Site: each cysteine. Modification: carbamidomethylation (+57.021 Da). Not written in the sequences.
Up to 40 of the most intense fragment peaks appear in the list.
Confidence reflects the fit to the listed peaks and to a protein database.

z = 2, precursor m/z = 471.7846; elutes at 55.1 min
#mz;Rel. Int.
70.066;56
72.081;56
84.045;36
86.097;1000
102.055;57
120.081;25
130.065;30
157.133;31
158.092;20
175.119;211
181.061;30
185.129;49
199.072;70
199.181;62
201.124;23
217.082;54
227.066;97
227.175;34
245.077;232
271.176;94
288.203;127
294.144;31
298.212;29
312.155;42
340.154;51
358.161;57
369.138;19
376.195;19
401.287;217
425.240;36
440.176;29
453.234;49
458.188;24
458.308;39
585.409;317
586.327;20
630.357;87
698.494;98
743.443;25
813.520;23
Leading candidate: EDLLAIIR - 99%
Mods: none | Elemental formula: C42H75N11O13 | Error: +0.1 ppm | Bond coverage: 6 of 7 | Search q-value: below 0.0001 | Protein: Aminodeoxyfutalosine synthase (mqnE, Q0RRZ0) | Protein's organism: Frankia alni | Precursor neutral mass: 941.555 Da
Peak assignments: immonium E-H2O (84.045); immonium L/I (86.097); a1 (102.055); internal LA-CO (157.133); y1-NH3 (158.092); y1 (175.119); internal LA (185.129); internal LL-CO (199.181); a2 (217.082); b2-H2O (227.066); internal LL (227.175); b2 (245.077); y2-NH3 (271.176); y2 (288.203); internal LLA (298.212); b3-H2O (340.154); b3 (358.161); y3 (401.287); b4-H2O (453.234); y5 (585.409); y6 (698.494); y7 (813.520)

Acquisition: This sample is of Frankia alni ACN14a origin. Digest: trypsin. The instrument used was Q Exactive.